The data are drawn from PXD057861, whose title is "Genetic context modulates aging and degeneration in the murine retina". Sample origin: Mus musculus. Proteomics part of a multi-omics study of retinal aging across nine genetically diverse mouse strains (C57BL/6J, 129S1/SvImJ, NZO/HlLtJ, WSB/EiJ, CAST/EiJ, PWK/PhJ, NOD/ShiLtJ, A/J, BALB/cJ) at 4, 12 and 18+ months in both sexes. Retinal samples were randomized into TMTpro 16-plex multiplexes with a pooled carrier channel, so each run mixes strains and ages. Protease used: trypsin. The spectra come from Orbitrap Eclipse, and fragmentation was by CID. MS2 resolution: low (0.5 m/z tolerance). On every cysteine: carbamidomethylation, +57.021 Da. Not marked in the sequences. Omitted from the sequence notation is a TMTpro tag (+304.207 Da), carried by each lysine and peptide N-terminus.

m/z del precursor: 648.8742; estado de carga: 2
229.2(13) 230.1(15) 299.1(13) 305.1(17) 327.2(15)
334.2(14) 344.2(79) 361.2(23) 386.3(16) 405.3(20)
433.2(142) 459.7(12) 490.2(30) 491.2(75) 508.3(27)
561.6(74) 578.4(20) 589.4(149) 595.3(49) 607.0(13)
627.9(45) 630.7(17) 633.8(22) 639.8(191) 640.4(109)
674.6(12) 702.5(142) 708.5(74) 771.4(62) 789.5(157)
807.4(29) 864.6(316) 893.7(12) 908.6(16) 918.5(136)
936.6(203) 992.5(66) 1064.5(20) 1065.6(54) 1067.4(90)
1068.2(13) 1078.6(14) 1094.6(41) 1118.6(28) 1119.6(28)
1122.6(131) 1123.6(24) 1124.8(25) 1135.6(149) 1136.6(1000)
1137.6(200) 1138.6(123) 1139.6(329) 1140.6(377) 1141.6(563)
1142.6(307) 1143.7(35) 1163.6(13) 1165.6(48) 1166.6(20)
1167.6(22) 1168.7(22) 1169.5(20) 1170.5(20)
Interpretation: QGVLSFWR
Certainty: high
Chemical formula: C55[13C]7H94N14[15N]2O14 | Precursor mass error: +2.1 ppm | Explained intensity: 33% | Cleavages seen: 7 of 7 | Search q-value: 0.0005 | Precursor neutral mass: 1295.734 Da | Termini: one end was not made by the enzyme | Order taken from the database: none
Marked peaks: 361.2 (y2 +WR), 508.3 (y3 +F), 595.3 (y4 +S), 708.5 (y5 +L), 807.4 (y6 +V), 864.6 (y7 +G), 589.4 (b3 +QGV), 702.5 (b4 +L), 789.5 (b5 +S), 936.6 (b6 +F), 1122.6 (b7 +W), 344.2 (y2-NH3), 491.2 (y3-NH3), 578.4 (y4-NH3), 771.4 (b5-H2O), 918.5 (b6-H2O), 405.3 (a1), 433.2 (b1 or y7++), 639.8 (precursor-H2O++), 1123.6 (b7 M+1)